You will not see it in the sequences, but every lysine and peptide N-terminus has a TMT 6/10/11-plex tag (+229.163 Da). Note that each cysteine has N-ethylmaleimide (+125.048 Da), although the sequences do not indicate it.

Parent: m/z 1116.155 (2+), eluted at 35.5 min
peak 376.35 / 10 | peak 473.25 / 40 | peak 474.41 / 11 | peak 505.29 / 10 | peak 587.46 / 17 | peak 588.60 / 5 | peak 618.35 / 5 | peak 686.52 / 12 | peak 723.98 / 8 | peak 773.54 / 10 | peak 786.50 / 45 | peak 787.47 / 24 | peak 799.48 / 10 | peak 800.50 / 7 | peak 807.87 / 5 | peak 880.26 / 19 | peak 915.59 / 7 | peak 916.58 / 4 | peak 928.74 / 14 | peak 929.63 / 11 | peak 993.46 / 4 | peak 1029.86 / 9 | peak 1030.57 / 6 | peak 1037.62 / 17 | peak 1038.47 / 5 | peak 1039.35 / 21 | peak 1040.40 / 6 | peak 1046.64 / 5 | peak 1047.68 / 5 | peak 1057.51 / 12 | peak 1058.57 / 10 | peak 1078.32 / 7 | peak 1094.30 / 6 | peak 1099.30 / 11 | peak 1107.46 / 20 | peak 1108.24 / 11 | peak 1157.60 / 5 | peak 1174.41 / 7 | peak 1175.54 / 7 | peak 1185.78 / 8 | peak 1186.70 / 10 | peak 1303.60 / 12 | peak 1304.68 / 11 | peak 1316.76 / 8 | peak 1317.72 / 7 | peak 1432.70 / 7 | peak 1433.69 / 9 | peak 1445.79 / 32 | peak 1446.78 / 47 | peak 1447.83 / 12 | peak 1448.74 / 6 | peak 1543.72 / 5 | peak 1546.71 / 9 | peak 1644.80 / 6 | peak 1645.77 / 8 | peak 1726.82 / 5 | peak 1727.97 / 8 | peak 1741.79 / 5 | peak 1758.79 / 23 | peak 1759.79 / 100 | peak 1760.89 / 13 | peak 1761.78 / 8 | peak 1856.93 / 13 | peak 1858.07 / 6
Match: KVIEEQMEPALEK
ID confidence: very strong, 99%
Close rivals: none
Modifications: only the fixed ones
Chemical formula: C91[13C]12H174N19[15N]3O29S
Calculated mass: 2230.2851 Da
Matched intensity: 38%
Protein: Leucine-rich PPR motif-containing protein, mitochondrial (Lrpprc, Q6PB66)
Taxon: Mus musculus
Observed mass: 2230.295 Da
Order taken from the database: P9-A10
Labelled peaks: 376.35 (y(1)) | 505.29 (y(2)) | 587.46 (b(1)) | 588.60 (b(1)+i) | 618.35 (y(3)) | 686.52 (b(2)) | 773.54 (y(11)^2) | 786.50 (y(5)) | 787.47 (y(5)+i) | 799.48 (b(3)) | 915.59 (y(6)) | 916.58 (y(6)+i) | 928.74 (b(4) or b(12)^2) | 1046.64 (y(7)) | 1057.51 (b(5)) | 1058.57 (b(5)+i) | 1107.46 (prec-H2O^2) | 1157.60 (y(8)-NH3) | 1185.78 (b(6)) | 1303.60 (y(9)) | 1304.68 (y(9)+i) | 1316.76 (b(7)) | 1317.72 (b(7)+i) | 1432.70 (y(10)) | 1445.79 (b(8)) | 1644.80 (y(12))

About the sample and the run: The sample was prepared from Mus musculus. Proteins were subjected to digestion with trypsin. Instrument used: LTQ Orbitrap Velos. Fragmentation used: CID. Fragment tolerance: 0.5 m/z.